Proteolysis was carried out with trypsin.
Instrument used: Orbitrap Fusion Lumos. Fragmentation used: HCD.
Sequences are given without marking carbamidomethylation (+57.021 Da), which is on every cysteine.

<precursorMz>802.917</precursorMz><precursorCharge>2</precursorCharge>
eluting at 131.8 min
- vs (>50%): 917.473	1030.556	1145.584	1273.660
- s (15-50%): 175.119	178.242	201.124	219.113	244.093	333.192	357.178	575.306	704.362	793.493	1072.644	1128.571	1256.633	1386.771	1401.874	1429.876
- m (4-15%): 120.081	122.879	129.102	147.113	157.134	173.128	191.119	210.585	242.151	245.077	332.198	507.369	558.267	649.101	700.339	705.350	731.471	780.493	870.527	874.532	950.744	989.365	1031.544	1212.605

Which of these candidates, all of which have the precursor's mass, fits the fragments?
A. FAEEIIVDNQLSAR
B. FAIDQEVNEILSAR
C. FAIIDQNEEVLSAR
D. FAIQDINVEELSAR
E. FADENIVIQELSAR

FAIQDINVEELSAR (D). Per candidate, the matched b and y ions number 4 for A, 6 for B, 6 for C, 8 for D and 4 for E.

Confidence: firm
Interpreted peaks:
1145.584: y10
917.473: y8
1030.556: y9
704.362: y6
219.113: b2
175.119: y1
357.178: internal IQD
244.093: internal QD
201.124: internal LS
333.192: y3
173.128: internal LS-CO
191.119: a2
242.151: internal IQ
120.081: immonium F
332.198: b3